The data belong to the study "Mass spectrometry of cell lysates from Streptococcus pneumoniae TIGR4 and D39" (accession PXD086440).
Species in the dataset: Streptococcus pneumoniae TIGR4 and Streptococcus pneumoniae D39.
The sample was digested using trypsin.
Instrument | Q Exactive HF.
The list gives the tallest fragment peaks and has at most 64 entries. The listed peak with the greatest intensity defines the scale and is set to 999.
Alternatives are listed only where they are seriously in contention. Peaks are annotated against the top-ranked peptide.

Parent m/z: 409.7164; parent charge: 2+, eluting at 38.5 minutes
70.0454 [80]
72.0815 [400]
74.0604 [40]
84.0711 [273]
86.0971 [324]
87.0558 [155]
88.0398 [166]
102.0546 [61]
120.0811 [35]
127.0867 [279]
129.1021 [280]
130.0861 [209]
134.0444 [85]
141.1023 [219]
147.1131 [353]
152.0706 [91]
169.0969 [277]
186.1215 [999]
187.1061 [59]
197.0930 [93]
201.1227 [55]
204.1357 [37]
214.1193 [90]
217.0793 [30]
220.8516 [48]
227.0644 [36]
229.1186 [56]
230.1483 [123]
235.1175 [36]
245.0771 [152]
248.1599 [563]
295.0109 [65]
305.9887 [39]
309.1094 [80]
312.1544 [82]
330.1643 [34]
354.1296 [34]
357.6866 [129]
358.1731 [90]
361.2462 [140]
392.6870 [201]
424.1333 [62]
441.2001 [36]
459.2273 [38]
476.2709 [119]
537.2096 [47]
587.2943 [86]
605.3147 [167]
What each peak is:
mz,ion
186.1215,a2
248.1599,y2
72.0815,Imm-V
147.1131,y1
86.0971,Imm-L/I
129.1021,y1-18
130.0861,y1-17
605.3147,y5
88.0398,Imm-D
87.0558,a1
245.0771,int ED
361.2462,y3
230.1483,y2-18
476.2709,y4
197.0930,b2-17
214.1193,b2
312.1544,int DIT-18
102.0546,Imm-E
229.1186,int VE
201.1227,int VE-28
74.0604,Imm-T
227.0644,int ED-18
330.1643,int DIT
Best candidate: NVEDITK
Confidence: very strong, 99%
Formula: C34H59N9O14
Theoretical neutral mass: 817.4181 Da
Precursor mass error: +0.1 ppm
Intensity explained: 66%
Bond coverage: 5 of 6
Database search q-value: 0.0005
Protein match: Dihydroorotase (pyrC, Q97QN4)
Organism: Streptococcus pneumoniae
Residues whose order the peaks leave open: N1-V2